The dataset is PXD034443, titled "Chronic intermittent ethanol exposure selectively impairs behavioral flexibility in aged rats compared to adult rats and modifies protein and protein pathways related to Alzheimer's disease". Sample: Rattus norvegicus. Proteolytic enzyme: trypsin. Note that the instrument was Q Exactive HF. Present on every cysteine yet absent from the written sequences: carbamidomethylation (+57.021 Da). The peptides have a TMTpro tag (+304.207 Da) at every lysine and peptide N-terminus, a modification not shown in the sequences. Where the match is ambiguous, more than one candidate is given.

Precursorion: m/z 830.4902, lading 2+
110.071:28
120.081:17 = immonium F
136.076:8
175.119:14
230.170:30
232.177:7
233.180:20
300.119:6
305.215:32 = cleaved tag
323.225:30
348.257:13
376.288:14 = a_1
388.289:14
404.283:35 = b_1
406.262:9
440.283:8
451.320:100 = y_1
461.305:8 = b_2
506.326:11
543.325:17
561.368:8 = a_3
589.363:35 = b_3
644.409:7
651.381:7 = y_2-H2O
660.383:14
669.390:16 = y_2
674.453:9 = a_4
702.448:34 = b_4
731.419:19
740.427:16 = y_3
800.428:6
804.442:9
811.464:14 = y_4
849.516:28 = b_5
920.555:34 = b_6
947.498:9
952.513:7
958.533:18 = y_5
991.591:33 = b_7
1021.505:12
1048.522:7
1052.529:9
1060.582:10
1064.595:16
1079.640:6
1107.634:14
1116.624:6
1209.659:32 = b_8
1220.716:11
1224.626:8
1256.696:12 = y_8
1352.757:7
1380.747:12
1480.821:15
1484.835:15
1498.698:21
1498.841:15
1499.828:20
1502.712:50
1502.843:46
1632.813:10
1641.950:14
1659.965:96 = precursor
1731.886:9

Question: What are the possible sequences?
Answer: VGQIFAAW[+31.9898]K
Confidence in the match: fairly high, 85%

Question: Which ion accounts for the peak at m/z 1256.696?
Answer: Assignment for m/z 1256.696: y_8, i.e. the last 8 residues (GQIFAAWK), charge 1+.

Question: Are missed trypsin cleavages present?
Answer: There are none.

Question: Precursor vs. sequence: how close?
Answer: Since the calculated m/z is 830.4893, the error works out to +1.0 ppm.

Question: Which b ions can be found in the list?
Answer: b1, b2, b3, b4, b5, b6, b7 and b8.